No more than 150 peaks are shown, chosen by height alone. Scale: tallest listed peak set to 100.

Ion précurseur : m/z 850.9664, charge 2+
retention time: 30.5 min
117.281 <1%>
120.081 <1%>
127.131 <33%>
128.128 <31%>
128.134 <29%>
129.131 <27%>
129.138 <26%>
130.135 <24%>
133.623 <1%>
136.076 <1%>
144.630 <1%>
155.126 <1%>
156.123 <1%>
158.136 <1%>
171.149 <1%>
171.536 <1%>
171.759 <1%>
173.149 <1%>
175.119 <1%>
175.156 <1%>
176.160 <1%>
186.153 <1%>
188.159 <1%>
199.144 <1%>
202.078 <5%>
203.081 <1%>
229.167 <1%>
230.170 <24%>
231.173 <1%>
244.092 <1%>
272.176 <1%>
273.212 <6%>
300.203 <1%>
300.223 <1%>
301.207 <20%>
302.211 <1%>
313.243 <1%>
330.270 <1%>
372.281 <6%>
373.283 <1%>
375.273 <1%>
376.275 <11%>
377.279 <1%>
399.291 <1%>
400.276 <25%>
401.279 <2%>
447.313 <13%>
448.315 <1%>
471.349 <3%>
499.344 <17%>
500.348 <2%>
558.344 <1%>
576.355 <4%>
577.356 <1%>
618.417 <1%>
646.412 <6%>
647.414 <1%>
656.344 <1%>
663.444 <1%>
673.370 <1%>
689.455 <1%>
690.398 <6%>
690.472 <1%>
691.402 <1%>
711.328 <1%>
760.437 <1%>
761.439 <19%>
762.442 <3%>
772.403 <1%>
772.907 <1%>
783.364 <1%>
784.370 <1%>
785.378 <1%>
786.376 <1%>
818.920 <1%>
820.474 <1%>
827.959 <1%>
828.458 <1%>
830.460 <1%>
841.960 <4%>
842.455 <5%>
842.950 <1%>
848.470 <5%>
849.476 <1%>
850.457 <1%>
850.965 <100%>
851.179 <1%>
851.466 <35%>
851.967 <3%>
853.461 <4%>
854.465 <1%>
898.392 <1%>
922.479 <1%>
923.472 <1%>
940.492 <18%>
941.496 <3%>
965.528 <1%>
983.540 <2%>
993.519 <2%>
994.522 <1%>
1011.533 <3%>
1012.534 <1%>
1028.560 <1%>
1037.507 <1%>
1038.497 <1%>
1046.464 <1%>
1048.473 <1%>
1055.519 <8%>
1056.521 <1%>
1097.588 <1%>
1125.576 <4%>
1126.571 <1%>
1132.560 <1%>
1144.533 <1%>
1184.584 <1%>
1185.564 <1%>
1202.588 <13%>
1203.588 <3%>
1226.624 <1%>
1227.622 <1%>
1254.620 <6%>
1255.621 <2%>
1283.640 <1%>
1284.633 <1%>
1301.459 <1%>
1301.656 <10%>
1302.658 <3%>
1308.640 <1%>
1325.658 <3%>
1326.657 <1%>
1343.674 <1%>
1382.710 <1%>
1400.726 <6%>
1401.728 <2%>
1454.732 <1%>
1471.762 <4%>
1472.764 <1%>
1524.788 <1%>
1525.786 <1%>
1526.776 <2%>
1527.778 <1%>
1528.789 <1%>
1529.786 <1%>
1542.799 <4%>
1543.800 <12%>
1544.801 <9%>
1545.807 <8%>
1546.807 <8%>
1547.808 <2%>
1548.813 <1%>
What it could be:
1. [TMT6plex]-AVVFDSYNEAK[TMT6plex]	confident, 99%
Mods: a TMT 6/10/11-plex tag on the N-terminus and a TMT 6/10/11-plex tag on K11 | Elemental formula: C72[13C]8H123N15[15N]2O23 | Explained intensity: 88% | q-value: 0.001 | Observed mass: 1699.918 Da | Residues the ladder does not order: none
Fragment assignments:
m/z 850.965: precursor^2
m/z 851.466: precursor^2 isotope
m/z 127.131: reporter
m/z 128.128: reporter
m/z 128.134: reporter
m/z 129.131: reporter
m/z 129.138: reporter
m/z 400.276: b2
m/z 130.135: reporter
m/z 230.170: tag ion
m/z 301.207: b1
m/z 761.439: b5
m/z 940.492: y6
m/z 499.344: b3
m/z 1202.588: y8
m/z 447.313: y2
m/z 376.275: y1
m/z 1301.656: y9
m/z 1055.519: y7
m/z 372.281: a2
m/z 690.398: y4
m/z 1254.620: b9
m/z 273.212: a1
m/z 646.412: b4
m/z 1400.726: y10
m/z 848.470: b6
m/z 842.455: precursor-17^2
m/z 576.355: y3
m/z 841.960: precursor-18^2
m/z 1125.576: b8
m/z 853.461: y5
m/z 941.496: y6 isotope
m/z 1325.658: b10
m/z 851.967: precursor^2 2nd isotope
m/z 762.442: b5 isotope
m/z 1203.588: y8 isotope
m/z 1302.658: y9 isotope
m/z 1011.533: b7
m/z 471.349: a3
m/z 500.348: b3 isotope
m/z 1255.621: b9 isotope
m/z 1401.728: y10 isotope
m/z 993.519: b7-18
m/z 401.279: b2 isotope
m/z 983.540: a7
m/z 558.344: y3-18
m/z 1056.521: y7 isotope
m/z 618.417: a4
m/z 448.315: y2 isotope
m/z 1326.657: b10 isotope
m/z 673.370: y4-17
m/z 136.076: imm(Y)
m/z 1226.624: a9
m/z 302.211: b1 isotope
m/z 830.460: b6-18
m/z 691.402: y4 isotope
m/z 1126.571: b8 isotope
m/z 820.474: a6
m/z 842.950: precursor-17^2 isotope
m/z 231.173: tag ion isotope
m/z 1097.588: a8
m/z 854.465: y5 isotope
m/z 1038.497: y7-17
m/z 1284.633: y9-17
m/z 849.476: b6 isotope
m/z 923.472: y6-17
m/z 377.279: y1 isotope
m/z 647.414: b4 isotope
m/z 922.479: y6-18
m/z 1184.584: y8-18
m/z 1185.564: y8-17
m/z 1283.640: y9-18
m/z 1012.534: b7 isotope
m/z 1037.507: y7-18
m/z 171.149: int VV-28
m/z 1227.622: a9 isotope
m/z 199.144: int VV
m/z 120.081: imm(F)
m/z 373.283: a2 isotope
m/z 577.356: y3 isotope
m/z 244.092: int NE
m/z 1308.640: b10-17
m/z 1382.710: y10-18
m/z 994.522: b7-18 isotope

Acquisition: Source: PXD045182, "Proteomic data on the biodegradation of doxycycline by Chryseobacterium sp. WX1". Sample species: Chryseobacterium sp. P567. Sample details: strain: WX1; material: cells; time: 24 h; medium: doxycycline degradation medium. The enzyme used for digestion was trypsin. Instrument = Orbitrap Exploris 480; fragmentation = HCD.